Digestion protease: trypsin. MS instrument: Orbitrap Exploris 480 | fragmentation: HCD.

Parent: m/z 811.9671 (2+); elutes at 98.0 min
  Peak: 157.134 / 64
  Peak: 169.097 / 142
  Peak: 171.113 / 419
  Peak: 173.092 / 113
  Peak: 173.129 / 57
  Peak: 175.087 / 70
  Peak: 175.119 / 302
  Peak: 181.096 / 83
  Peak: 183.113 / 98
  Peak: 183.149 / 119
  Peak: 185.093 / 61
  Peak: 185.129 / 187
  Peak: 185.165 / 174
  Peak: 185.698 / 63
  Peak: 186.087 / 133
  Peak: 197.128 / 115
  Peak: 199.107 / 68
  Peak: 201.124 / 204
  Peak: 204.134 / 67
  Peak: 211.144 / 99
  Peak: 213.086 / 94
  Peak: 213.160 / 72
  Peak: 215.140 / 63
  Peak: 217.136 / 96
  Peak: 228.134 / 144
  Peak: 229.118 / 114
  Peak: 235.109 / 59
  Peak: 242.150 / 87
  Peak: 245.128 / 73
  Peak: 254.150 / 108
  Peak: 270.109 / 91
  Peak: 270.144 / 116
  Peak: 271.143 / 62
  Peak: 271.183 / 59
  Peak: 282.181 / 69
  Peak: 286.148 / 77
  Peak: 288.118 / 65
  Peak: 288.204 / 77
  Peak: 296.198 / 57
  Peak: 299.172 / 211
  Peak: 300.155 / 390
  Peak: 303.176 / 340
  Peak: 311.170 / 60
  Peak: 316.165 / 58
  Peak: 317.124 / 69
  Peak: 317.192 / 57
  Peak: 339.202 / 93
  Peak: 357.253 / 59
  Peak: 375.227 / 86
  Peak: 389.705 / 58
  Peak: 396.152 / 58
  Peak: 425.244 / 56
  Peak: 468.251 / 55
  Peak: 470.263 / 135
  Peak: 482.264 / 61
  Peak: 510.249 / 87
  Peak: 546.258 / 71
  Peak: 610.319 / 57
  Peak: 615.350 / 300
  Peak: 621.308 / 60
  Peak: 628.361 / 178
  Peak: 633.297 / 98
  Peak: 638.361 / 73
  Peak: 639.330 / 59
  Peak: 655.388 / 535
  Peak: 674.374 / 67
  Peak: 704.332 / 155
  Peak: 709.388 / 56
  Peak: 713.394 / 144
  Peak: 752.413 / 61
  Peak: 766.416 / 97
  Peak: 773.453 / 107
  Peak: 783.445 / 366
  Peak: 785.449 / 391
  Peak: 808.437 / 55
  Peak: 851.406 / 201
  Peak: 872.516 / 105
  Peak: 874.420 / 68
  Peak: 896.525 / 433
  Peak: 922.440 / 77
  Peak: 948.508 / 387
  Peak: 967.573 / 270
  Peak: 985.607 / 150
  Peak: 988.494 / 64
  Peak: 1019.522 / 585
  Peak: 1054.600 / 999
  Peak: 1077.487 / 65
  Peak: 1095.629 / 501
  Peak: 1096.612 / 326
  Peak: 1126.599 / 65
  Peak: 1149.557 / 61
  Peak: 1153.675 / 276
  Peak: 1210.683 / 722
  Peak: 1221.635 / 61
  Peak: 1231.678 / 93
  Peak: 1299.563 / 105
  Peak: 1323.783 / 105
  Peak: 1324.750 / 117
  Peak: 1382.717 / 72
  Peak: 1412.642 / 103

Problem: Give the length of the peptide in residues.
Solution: It has 16 residues.

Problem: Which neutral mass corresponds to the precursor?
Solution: It comes to 1621.920 Da, via (m/z − 1.00728) × 2.

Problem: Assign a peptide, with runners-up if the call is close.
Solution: AVELGVSAIQPLQAAR
Posterior probability: 0.99

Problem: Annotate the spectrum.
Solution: y1 at 175.119; y3 at 317.192; y6 at 655.388; y7 at 783.445; y8 at 896.525; y9 at 967.573; y10 at 1054.600; y11 at 1153.675; y12 at 1210.683; y13 at 1323.783; b2 at 171.113; b3 at 300.155; b5 at 470.263; y7-NH3 at 766.416; b7-H2O at 638.361; b8-H2O at 709.388; internal IQP at 339.202